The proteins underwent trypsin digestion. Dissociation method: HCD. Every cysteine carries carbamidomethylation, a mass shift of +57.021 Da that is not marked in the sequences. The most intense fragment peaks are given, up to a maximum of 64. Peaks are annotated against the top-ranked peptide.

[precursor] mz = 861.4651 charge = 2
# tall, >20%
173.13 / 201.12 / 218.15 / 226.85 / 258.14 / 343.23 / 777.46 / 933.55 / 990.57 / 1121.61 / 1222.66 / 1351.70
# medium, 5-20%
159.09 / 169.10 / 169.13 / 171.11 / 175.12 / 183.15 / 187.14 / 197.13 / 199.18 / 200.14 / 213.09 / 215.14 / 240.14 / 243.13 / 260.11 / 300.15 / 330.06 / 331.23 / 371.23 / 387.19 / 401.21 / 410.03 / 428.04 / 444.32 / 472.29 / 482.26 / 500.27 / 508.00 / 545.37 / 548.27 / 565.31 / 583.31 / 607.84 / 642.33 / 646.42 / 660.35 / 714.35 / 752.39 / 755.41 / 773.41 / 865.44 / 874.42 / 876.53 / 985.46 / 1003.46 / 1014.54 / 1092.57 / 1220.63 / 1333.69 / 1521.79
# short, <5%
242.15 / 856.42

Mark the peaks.
m/z 218.15: y2 +AK
m/z 331.23: y3 +I
m/z 444.32: y4 +L
m/z 545.37: y5 +T
m/z 646.42: y6 +T
m/z 777.46: y7 +M
m/z 933.55: y9 +GV
m/z 990.57: y10 +G
m/z 1121.61: y11 +M
m/z 1222.66: y12 +T
m/z 1351.70: y13 +E
m/z 1521.79: y15 +GI
m/z 201.12: b2 +SL
m/z 258.14: b3 +G
m/z 371.23: b4 +I
m/z 500.27: b5 +E
m/z 200.14: y2-H2O
m/z 1333.69: y13-H2O
m/z 240.14: b3-H2O
m/z 482.26: b5-H2O
m/z 583.31: b6-H2O
m/z 714.35: b7-H2O
m/z 173.13: a2
m/z 343.23: a4
m/z 171.11: internal-LG
m/z 187.14: internal-TL-CO
m/z 197.13: internal-TL-H2O
m/z 215.14: internal-TL
m/z 243.13: internal-IE
m/z 300.15: internal-GIE
m/z 401.21: internal-GIET

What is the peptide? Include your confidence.
* SLGIETMGGVMTTLIAK 0.99